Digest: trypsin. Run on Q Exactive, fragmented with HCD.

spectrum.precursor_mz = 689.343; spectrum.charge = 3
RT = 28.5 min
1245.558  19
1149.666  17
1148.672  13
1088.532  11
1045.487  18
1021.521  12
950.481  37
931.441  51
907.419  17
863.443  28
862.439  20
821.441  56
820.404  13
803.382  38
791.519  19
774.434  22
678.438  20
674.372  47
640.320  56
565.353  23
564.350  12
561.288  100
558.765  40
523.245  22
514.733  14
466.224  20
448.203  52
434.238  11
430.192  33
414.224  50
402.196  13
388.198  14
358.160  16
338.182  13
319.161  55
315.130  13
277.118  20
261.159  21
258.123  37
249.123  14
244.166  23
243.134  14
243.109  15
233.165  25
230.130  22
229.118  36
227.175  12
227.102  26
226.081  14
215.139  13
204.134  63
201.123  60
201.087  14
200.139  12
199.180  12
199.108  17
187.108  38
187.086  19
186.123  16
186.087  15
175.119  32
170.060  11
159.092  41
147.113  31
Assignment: AWRPEYQNAEFILEDGK
Reliability: 99%
Modified residues: none
Elemental formula: C94H136N24O29
Calculated monoisotopic mass: 2064.9905 Da
Order taken from the database: A1-W2, P4-E5
Matched peaks: y5 = 561.29 | y2 = 204.13 | y7 = 821.44 | b5 = 640.32 | y3 = 319.16 | y4 = 448.20 | b7 = 931.44 | b3 = 414.22 | y6 = 674.37 | immonium W = 159.09 | b9++ = 558.77 | y2-NH3 = 187.11 | b6 = 803.38 | y8 = 950.48 | b2 = 258.12 | y4-H2O = 430.19 | y1 = 147.11 | PE internal = 227.10 | FI-CO internal = 233.17 | b8++ = 523.25 | a2 = 230.13 | FI internal = 261.16 | EF internal = 277.12 | b7++ = 466.22 | b10 = 1245.56 | b8 = 1045.49 | PE-CO internal = 199.11 | LED internal = 358.16 | y2-H2O = 186.12 | NA internal = 186.09 | QN internal = 243.11 | EF-CO internal = 249.12 | b8-NH3++ = 514.73 | AE internal = 201.09 | LE internal = 243.13 | LE-CO internal = 215.14 | NAE internal = 315.13 | b6++ = 402.20 | y9 = 1021.52 | IL-CO internal = 199.18 | IL internal = 227.18